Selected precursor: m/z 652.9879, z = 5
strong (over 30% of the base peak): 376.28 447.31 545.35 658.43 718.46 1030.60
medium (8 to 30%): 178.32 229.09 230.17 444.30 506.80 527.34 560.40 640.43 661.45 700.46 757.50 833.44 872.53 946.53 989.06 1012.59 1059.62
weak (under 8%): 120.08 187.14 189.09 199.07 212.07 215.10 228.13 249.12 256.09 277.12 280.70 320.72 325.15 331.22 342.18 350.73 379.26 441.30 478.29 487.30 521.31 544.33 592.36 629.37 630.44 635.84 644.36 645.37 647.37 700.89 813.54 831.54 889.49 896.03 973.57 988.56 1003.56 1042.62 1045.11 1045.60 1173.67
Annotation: 376.28 is y1 +K(+229.16) | 447.31 is y2 +A | 560.40 is y3 +I | 280.70 is y3^2 | 661.45 is y4 +T | 718.46 is y5 +G | 831.54 is y6 +L | 331.22 is b1 +(+229.16)-T | 444.30 is b2 +L | 545.35 is b3 +T | 658.43 is b4 +I | 757.50 is b5 +V | 872.53 is b6 +D | 973.57 is b7 +T | 1030.60 is b8 +G | 988.56 is b15^2 | 1045.11 is b16^2 +L | 700.46 is y5-18 | 350.73 is y5-18^2 | 813.54 is y6-18 | 527.34 is b3-18 | 640.43 is b4-18 | 1012.59 is b8-18 | 630.44 is a4 | 215.10 is internal VD | 228.13 is internal IN | 229.09 is internal NN | 342.18 is internal INN | 544.33 is internal K(+229.16)AD | 645.37 is internal TK(+229.16)AD | 647.37 is internal GMTK(+229.16) | 230.17 is whole tag | 989.06 is b15^2 iso1 | 1045.60 is b16^2 iso1
Peptide: (+229.16)-TLTIVDTGIGMTK(+229.16)ADLINNLGTIAK(+229.16)
Reliability: possible, 50%
Close rivals: (+229.16)-TLTLVDTGIGMTK(+229.16)ADLINNLGTIAK(+229.16) [possible, 50%]
The sequence fits with Ile and with Leu.

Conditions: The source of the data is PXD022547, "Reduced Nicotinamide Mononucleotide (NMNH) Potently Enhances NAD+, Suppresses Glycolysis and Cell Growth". Sampled organism(s): Homo sapiens. Experimental condition: material: cultured cells. Digestion protease: trypsin. MS/MS on Orbitrap Fusion Lumos, fragmentation by HCD.